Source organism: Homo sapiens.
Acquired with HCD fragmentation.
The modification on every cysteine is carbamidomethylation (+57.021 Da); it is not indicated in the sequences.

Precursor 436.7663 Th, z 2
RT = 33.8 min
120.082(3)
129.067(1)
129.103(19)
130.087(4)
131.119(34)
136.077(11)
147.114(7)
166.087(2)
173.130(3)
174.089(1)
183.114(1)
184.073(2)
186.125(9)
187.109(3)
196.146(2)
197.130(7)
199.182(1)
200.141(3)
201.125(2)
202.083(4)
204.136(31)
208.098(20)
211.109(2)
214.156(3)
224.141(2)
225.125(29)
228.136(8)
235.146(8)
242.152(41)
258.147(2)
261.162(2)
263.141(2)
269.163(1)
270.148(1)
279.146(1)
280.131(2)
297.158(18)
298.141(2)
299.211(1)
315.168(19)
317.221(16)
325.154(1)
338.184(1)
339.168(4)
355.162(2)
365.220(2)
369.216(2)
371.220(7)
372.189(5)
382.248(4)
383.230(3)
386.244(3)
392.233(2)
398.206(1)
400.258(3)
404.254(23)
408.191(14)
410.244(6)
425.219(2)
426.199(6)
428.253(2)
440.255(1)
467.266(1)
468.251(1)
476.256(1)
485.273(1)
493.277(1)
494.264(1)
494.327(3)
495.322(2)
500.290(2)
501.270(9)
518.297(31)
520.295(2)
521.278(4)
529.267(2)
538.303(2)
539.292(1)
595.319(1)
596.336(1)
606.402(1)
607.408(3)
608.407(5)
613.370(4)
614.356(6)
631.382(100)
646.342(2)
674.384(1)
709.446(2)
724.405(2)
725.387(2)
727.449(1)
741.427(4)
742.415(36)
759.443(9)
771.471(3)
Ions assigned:
129.103 y1-18
130.087 y1-17
147.114 y1
173.130 SL-28 internal
174.089 NS-28 internal
183.114 SL-18 internal
184.073 NS-18 internal
186.125 y2-18
187.109 y2-17
200.141 IN-28 internal
201.125 SL internal
202.083 NS internal
204.136 y2
214.156 a2
224.141 b2-18
225.125 b2-17
228.136 IN internal
242.152 b2
258.147 SLG internal
297.158 INS-18 internal
299.211 y3-18
315.168 INS internal
317.221 y3
371.220 y7-18^2
372.189 NSLG internal
386.244 y4-18
404.254 y4
428.253 precursor-17^2
500.290 y5-18
501.270 y5-17
518.297 y5
538.303 b5-18
539.292 b5-17
613.370 y6-18
614.356 y6-17
631.382 y6
741.427 y7-18
742.415 y7-17
759.443 y7
Best hit: LQINSLGK
How sure: 99%
Modifications: none | Formula: C38H69N11O12 | Error: +6.1 ppm | Share of listed intensity explained: 70% | Bonds covered: 7 of 7 | Measured neutral mass: 871.518 Da | Residues whose order the peaks leave open: none